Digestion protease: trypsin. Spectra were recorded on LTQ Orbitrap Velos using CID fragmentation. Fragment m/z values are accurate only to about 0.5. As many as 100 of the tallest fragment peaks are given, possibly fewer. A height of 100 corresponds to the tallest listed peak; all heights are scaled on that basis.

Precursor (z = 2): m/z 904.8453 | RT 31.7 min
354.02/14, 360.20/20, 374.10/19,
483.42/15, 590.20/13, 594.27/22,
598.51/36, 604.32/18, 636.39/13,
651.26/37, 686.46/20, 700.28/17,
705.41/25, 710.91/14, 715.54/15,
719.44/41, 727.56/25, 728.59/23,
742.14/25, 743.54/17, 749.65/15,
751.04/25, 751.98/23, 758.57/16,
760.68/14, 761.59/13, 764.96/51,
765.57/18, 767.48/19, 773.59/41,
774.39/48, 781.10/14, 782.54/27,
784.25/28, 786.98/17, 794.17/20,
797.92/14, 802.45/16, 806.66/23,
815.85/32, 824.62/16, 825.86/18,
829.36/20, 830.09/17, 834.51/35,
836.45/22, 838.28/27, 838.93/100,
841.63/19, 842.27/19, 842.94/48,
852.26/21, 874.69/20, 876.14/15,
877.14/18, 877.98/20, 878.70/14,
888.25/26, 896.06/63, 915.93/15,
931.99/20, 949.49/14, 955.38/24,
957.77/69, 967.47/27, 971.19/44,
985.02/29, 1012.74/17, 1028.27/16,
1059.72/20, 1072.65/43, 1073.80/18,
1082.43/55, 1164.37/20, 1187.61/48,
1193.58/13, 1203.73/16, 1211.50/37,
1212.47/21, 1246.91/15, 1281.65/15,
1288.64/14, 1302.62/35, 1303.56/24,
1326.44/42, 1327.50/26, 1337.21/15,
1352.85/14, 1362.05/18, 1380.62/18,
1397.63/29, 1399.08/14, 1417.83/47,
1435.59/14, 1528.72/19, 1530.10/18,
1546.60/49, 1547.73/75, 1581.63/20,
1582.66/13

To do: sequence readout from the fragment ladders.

Precursor m/z 904.8453, charge 2+, neutral mass 1807.676 Da.

y ions, from the C-terminus, starting at water plus a proton (19.018):
y ion 852.26: +833.24 = a gap that this step does not resolve
y ion 967.47: +115.21 = D
y ion 1082.43: +114.96 = D
y ion 1211.50: +129.07 = E
y ion 1326.44: +114.94 = D
y ion 1397.63: +71.19 = A
y ion 1581.63: +184.00 = a mass that would fit A + L/I, or P + S
Last y -> MH+ (whole peptide): 227.05 = a mass that would fit A + R, or K/Q + V, or L/I + N

b series read N-terminus first; origin at a proton (1.007):
b ion 483.42: +482.41 = a gap that this step does not resolve
b ion 598.51: +115.09 = D
b ion 727.56: +129.05 = E
b ion 957.77: +230.21 = a mass that would fit D + D, or E + T, or M + V
b ion 1072.65: +114.88 = D
b ion 1187.61: +114.96 = D
b ion 1302.62: +115.01 = D
b ion 1417.83: +115.21 = D
b ion 1546.60: +128.77 = E
Last b ion to MH+ minus water: 244.07 = a mass that would fit D + E, or F + P, or L/I + M, or M(+15.99) + P

That gives <227.05><184.00>ADEDDDDDDE<244.07>; these steps do not settle the rest.

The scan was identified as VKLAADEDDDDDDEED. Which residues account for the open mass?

VK accounts for the 227.05 gap (calc. 227.163).
LA accounts for the 184.00 gap (calc. 184.121).
ED accounts for the 244.07 gap (calc. 244.070).
Whole peptide: calculated 1807.676 Da, measured 1807.676.

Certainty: 0.99
Assignments:
- b(5), 483.42
- b(6), 598.51
- y(5)-18, 604.32
- b(7), 727.56
- b(8)-18, 824.62
- y(7), 852.26
- parent-18^2, 896.06
- b(9), 957.77
- y(8), 967.47
- b(10), 1072.65
- b(10) M+1, 1073.80
- y(9), 1082.43
- b(11), 1187.61
- y(10), 1211.50
- y(10) M+1, 1212.47
- b(12), 1302.62
- b(12) M+1, 1303.56
- y(11), 1326.44
- y(11) M+1, 1327.50
- y(12), 1397.63
- b(13), 1417.83
- b(14)-18, 1528.72
- b(14), 1546.60
- y(14), 1581.63
- y(14) M+1, 1582.66